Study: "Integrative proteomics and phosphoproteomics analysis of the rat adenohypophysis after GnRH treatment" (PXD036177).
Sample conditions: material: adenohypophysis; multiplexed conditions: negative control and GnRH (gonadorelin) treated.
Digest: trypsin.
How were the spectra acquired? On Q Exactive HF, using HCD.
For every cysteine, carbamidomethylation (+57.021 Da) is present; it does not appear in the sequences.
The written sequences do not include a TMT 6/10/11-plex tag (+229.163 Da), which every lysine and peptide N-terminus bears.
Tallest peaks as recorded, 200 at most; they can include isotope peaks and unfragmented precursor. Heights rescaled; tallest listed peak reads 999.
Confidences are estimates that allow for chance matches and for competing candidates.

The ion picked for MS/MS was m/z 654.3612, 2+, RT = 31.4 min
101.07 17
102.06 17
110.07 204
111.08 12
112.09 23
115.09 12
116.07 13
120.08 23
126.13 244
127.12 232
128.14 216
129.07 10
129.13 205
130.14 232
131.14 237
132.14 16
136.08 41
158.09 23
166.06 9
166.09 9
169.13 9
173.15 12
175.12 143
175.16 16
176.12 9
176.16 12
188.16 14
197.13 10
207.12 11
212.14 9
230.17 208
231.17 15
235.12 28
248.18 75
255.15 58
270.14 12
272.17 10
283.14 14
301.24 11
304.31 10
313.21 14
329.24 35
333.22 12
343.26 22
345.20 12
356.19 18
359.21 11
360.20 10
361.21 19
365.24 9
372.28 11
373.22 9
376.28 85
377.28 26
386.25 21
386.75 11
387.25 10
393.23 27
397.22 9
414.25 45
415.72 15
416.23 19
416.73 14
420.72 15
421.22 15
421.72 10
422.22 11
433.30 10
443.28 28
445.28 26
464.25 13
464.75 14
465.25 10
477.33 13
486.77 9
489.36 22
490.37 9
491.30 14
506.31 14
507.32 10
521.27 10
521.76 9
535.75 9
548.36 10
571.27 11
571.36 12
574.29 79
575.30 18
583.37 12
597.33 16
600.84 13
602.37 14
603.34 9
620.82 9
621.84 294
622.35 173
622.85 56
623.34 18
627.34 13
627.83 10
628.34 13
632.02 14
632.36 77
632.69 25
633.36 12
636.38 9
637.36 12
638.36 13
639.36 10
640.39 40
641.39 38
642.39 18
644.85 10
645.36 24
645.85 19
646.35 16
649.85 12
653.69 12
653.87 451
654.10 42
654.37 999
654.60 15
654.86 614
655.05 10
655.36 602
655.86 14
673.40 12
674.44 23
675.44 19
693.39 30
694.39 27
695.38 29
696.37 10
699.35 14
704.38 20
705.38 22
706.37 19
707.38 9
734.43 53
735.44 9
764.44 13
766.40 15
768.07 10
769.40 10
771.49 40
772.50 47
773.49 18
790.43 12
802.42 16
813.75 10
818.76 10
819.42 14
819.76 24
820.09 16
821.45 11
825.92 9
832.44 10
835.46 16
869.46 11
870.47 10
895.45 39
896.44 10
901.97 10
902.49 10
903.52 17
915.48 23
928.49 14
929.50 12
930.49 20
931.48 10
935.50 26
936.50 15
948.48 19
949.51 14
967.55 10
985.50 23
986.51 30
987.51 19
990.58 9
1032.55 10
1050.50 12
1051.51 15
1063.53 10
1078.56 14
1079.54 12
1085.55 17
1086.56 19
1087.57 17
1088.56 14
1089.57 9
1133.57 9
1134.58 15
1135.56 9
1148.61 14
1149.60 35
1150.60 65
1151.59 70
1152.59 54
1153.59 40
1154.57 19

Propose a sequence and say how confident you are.
YLLDSNPTR (confidence 0.98)

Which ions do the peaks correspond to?
112.09: R-NH3 immonium, 126.13: tag reporter, 127.12: tag reporter, 128.14: tag reporter, 129.13: tag reporter, 130.14: tag reporter, 131.14: tag reporter, 132.14: tag reporter 13C, 136.08: Y immonium, 158.09: y1-NH3, 175.12: y1, 176.12: y1 13C, 230.17: cleaved tag, 231.17: cleaved tag 13C, 356.19: y3-NH3, 365.24: a1, 373.22: y3, 393.23: b1, 506.31: b2, 507.32: b2 13C, 574.29: y5, 575.30: y5 13C, 645.36: precursor-H2O^2+, 645.85: precursor-NH3^2+, 646.35: precursor-NH3^2+ 13C, 734.43: b4, 735.44: b4 13C, 915.48: y8, 935.50: b6, 1032.55: b7
Likely co-fragmented peptide: MLEYEPAAR, 2+, precursor 654.85. Ions: 414.25: y4, 603.34: b3, 766.40: b4, 895.45: b5, 948.48: y8, 1063.53: b7